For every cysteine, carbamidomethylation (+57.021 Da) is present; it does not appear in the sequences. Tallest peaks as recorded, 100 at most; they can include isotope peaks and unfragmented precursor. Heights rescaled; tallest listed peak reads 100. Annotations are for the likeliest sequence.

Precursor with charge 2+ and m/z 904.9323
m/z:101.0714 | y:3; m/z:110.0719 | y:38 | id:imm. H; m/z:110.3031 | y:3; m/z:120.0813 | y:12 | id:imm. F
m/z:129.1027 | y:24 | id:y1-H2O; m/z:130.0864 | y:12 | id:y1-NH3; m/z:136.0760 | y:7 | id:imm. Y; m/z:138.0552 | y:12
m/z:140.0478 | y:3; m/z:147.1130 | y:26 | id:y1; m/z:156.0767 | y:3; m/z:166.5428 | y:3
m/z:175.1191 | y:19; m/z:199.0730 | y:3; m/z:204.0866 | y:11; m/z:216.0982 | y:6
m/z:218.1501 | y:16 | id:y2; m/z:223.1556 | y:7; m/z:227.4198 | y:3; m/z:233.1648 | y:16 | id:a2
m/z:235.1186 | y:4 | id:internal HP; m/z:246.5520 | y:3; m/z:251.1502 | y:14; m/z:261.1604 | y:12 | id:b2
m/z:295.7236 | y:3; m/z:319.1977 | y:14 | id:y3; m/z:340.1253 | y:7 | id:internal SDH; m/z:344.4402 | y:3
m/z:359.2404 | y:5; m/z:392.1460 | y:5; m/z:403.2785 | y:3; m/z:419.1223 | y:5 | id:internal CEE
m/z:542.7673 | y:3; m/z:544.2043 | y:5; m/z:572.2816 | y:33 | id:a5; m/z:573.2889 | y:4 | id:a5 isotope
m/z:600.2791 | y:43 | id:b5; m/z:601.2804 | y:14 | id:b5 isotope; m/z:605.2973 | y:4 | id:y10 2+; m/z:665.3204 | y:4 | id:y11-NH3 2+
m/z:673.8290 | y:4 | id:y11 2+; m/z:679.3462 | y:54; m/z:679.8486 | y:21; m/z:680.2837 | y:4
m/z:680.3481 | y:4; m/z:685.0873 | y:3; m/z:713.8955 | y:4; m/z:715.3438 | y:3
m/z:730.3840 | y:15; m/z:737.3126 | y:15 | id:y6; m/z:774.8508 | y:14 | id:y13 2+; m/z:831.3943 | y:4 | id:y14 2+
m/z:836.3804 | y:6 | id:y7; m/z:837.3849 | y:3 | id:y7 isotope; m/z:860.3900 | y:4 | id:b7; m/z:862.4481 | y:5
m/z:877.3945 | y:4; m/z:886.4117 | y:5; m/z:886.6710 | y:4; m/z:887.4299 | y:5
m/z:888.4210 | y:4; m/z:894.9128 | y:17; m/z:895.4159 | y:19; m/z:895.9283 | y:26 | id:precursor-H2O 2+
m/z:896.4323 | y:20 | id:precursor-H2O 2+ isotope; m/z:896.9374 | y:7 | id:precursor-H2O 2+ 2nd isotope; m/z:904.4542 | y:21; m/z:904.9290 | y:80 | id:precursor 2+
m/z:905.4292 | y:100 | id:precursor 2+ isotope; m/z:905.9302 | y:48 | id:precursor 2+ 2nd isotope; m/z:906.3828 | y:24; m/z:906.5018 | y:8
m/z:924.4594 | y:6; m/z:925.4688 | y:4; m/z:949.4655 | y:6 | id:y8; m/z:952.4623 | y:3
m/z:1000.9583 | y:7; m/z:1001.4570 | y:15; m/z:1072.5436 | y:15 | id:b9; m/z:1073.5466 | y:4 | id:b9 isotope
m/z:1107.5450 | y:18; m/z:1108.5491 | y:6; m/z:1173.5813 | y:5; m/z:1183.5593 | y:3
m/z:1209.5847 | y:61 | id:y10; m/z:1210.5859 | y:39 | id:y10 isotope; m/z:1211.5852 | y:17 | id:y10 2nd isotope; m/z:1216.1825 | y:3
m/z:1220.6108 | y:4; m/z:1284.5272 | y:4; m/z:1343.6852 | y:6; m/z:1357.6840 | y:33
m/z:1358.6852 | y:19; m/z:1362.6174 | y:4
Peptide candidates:
1) FLSDHPYLVCEETAK (almost certain)
Elemental formula: C81H121N19O26S | Monoisotopic mass: 1807.8451 Da | Error: +2.7 ppm | Matched intensity: 61% | From protein: Hsp90 co-chaperone Cdc37-like 1 (CDC37L1, Q7L3B6) | Position in protein: 181-195 | Species: Homo sapiens | Order not shown by the fragments: S3-D4, P6-Y7, C10-E12

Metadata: The biological material was derived from Homo sapiens. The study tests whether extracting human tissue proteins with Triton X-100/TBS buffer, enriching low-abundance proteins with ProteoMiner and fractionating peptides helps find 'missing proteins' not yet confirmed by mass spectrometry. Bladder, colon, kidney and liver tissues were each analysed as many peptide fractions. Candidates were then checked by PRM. Protease used: trypsin. How were the ions fragmented? By HCD.